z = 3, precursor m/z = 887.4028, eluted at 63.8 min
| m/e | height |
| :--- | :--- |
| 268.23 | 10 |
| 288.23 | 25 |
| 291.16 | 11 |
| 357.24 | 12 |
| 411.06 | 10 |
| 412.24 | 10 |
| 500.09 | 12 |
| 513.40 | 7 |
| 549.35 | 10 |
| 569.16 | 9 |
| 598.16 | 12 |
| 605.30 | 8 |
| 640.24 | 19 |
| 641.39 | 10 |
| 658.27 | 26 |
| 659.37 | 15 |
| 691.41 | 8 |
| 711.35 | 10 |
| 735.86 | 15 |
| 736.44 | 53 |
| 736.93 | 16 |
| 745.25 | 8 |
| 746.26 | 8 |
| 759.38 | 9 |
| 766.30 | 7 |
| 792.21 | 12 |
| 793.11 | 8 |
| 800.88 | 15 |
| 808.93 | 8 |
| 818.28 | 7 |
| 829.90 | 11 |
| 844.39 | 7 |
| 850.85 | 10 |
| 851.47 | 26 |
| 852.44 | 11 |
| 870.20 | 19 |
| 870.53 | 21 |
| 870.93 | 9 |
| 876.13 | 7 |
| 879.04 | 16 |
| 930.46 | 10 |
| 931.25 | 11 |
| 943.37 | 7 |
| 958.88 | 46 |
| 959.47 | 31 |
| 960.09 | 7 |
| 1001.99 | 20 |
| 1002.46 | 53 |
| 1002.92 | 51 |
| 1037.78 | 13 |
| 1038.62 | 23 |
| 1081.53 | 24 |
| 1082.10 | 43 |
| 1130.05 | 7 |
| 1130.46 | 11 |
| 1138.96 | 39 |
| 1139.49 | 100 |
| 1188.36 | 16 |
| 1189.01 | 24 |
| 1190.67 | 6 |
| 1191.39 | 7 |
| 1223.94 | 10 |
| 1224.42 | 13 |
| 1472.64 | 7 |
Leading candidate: LTAVDSASGSATEPC(cam)VTHDASEADIR
Reliability: 0.90
Mods: carbamidomethylation on C15; Mass error: -6.2 ppm; Share of listed intensity explained: 29%; Taxon: Prymnesium parvum; Observed mass: 2659.187 Da
Explained peaks: 958.88 is y18++, 1138.96 is y22++, 658.27 is b7, 288.23 is y2, 1001.99 is y19++, 640.24 is b7-H2O, 1188.36 is y23++, 735.86 is y13++, 1037.78 is y20++, 500.09 is b5, 357.24 is a4, 268.23 is b3-H2O, 1223.94 is y24++, 850.85 is y15++, 641.39 is b7-H2O 13C, 759.38 is y22+++, 569.16 is b6-H2O, 745.25 is b8, 1190.67 is b13

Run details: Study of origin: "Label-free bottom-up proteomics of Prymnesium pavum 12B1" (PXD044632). The origin of the sample is Prymnesium parvum. Sample conditions: strain: 12B1; material: lyophilized cell pellet; extract: tryptic peptides (urea/SDS lysate). Enzyme: trypsin. The mass spectrometer used was Orbitrap Fusion, with CID as the fragmentation method. MS2 resolution: low (0.5 m/z tolerance).